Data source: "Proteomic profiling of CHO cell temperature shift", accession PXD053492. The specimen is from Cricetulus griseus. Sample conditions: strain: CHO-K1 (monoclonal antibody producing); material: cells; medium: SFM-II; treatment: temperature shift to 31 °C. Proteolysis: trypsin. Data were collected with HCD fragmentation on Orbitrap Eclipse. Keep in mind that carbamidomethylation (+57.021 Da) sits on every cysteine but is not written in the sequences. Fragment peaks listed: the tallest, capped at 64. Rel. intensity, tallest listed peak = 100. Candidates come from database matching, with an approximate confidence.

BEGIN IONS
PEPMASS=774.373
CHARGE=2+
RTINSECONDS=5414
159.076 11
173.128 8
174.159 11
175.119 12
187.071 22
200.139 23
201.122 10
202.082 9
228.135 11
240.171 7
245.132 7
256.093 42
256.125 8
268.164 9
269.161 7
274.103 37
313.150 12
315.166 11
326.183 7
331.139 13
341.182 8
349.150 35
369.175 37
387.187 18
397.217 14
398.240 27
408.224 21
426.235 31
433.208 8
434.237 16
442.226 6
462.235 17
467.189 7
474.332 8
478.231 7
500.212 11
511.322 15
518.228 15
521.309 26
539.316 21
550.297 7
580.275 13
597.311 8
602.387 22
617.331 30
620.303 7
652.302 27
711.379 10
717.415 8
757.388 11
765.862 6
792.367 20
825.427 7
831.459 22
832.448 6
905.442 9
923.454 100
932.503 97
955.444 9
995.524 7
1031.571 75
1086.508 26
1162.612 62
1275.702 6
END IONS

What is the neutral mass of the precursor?
Subtract 1.00728 from the m/z and multiply the result by 2: 1546.731 Da.

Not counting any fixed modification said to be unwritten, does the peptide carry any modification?
No, there is none to report.

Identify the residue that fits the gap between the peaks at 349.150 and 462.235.
The match is leucine or isoleucine (L/I): gap 113.085, residue mass 113.084.

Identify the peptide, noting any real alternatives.
FSNLYPDNSLAGHL [0.99]

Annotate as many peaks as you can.
- 269.16: y2
- 315.17: SNL internal
- 326.18: y3
- 331.14: b3-H2O
- 349.15: b3
- 397.22: y4
- 434.24: a4
- 462.24: b4
- 478.23: SNLY internal
- 711.38: y7
- 765.86: p-NH3++
- 905.44: y9-H2O
- 923.45: y9
- 1086.51: y10
Likely co-fragmented peptide: DASLMVTNDGATILK, 2+, precursor 774.90. Ions: b2 187.07, b3 274.10, b4 387.19, b5 518.23, y6 602.39, y7 717.42, y8 831.46, y9 932.50, y10 1031.57, y11 1162.61, y12 1275.70